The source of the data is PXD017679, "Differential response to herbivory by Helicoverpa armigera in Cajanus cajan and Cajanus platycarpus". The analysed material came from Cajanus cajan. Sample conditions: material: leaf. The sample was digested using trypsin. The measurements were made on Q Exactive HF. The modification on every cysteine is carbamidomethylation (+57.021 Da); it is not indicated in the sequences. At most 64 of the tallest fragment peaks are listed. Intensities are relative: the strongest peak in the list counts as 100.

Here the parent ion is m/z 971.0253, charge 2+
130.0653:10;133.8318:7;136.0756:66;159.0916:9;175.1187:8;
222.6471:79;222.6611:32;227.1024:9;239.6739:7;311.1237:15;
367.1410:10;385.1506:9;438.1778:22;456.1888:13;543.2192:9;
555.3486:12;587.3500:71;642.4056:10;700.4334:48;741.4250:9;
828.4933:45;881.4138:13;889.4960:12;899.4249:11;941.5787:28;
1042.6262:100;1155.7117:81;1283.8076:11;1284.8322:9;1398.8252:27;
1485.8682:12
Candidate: (pyro)-QWSASDKLTLQLPLTTR
Chance of being right: 0.99
Other candidates: nothing close
Mods: cyclisation to pyroglutamate on the N-terminus
Error: -0.3 ppm
Explained intensity: 67%
Bonds covered: 11 of 16
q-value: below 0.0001
Measured neutral mass: 1940.036 Da
What each peak is: {"y1 +R": 175.12, "y5": 587.35, "y6 +L": 700.43, "y7 +Q": 828.49, "y8 +L": 941.58, "y9 +T": 1042.63, "y10 +L": 1155.71, "y11 +K": 1283.81, "y11++": 642.41, "y12 +D": 1398.83, "y13 +S": 1485.87, "b3 +(pyro)-QWS": 385.15, "b4 +A": 456.19, "b5 +S": 543.22, "b8 +DKL": 899.42, "b3-H2O": 367.14, "b4-H2O": 438.18, "b8-H2O": 881.41, "W immonium": 159.09}